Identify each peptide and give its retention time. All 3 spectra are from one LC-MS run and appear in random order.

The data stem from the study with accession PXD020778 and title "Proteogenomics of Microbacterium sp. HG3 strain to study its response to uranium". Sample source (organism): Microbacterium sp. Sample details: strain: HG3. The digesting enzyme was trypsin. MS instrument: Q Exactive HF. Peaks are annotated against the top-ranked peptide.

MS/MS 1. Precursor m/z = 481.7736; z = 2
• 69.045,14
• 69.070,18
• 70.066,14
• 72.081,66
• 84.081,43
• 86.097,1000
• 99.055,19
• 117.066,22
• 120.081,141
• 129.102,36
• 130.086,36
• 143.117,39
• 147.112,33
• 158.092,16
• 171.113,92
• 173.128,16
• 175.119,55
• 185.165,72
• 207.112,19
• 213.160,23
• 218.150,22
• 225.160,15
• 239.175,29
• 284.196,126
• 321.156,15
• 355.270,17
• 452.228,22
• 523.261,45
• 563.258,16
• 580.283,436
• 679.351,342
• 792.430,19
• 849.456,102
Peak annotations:
- imm(L/I), 86.10
- y(5), 580.28
- y(6), 679.35
- b(3), 284.20
- y(8), 849.46
- b(2), 171.11
- IV-CO internal, 185.17
- imm(V), 72.08
- y(1), 175.12
- y(4), 523.26
- a(2), 143.12
- IV internal, 213.16
- y(3), 452.23
- y(7), 792.43
- y(5)-NH3, 563.26
- y(1)-NH3, 158.09
- y(2)-NH3, 321.16
Best candidate: LGIVGANYR, probability 99%
RT (min): 34.6

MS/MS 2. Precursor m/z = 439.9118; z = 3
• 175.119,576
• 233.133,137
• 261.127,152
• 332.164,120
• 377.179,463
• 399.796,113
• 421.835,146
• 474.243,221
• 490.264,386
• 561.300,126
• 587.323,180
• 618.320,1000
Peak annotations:
- y(6), 618.32
- y(1), 175.12
- y(3), 377.18
- y(4), 490.26
- b(5), 474.24
- b(6), 587.32
- b(2), 261.13
- a(2), 233.13
- y(5), 561.30
- b(3), 332.16
Best candidate: M(ox)IAAALLGALSDR, probability 99%
RT (min): 83.0

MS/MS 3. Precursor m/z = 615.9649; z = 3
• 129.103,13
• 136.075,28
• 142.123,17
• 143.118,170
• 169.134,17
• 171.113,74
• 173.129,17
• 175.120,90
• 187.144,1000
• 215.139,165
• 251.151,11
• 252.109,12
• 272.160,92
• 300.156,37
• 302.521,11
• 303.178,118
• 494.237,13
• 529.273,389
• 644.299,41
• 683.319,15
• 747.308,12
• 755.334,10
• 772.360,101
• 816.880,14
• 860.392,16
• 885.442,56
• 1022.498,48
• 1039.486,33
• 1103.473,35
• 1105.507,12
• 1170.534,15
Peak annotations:
- a(2), 187.14
- y(4), 529.27
- LG-CO internal, 143.12
- b(2), 215.14
- y(2), 303.18
- y(6), 772.36
- b(3), 272.16
- y(1), 175.12
- LG internal, 171.11
- y(7), 885.44
- y(8), 1022.50
- y(5), 644.30
- GIE internal, 300.16
- imm(Y), 136.08
- HIQD internal, 494.24
- HI internal, 251.15
- y(6)-NH3, 755.33
Best candidate: TLGIEYM(ox)HIQDPEQR, probability 99%
RT (min): 40.6